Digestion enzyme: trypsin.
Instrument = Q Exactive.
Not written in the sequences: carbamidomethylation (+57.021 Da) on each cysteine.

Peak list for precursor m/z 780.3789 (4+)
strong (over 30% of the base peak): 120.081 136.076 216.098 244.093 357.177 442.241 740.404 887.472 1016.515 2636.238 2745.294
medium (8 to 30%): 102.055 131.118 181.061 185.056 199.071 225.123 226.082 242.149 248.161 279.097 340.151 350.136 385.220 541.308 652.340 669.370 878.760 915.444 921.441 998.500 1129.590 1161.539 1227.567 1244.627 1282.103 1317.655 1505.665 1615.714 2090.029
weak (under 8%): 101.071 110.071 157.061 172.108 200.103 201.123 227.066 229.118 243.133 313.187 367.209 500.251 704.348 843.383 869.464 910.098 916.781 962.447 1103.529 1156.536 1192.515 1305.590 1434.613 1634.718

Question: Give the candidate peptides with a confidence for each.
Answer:
- NELQAELDDVREDLAYDLEFAQVGHTK: almost certain

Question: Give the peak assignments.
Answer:
248.161 → y2
385.220 → y3
442.241 → y4
541.308 → y5
669.370 → y6
740.404 → y7
887.472 → y8
1016.515 → y9
1129.590 → y10
1244.627 → y11
704.348 → y12 2+
878.760 → y23 3+
921.441 → y24 3+
244.093 → b2
357.177 → b3
367.209 → y3-H2O
652.340 → y6-NH3
869.464 → y8-H2O
998.500 → y9-H2O
500.251 → y9-NH3 2+
2745.294 → y24-NH3
226.082 → b2-H2O
227.066 → b2-NH3
340.151 → b3-NH3
216.098 → a2
172.108 → int. QA-CO
200.103 → int. QA
201.123 → int. LD-CO
225.123 → int. EL-H2O
229.118 → int. LD
242.149 → int. LQ
243.133 → int. EL
279.097 → int. YD
313.187 → int. LQA
350.136 → int. AYD
101.071 → immonium Q
102.055 → immonium E
110.071 → immonium H
120.081 → immonium F
136.076 → immonium Y

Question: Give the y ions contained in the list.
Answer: y2, y3, y4, y5, y6, y7, y8, y9, y10, y11, y12, y23 and y24.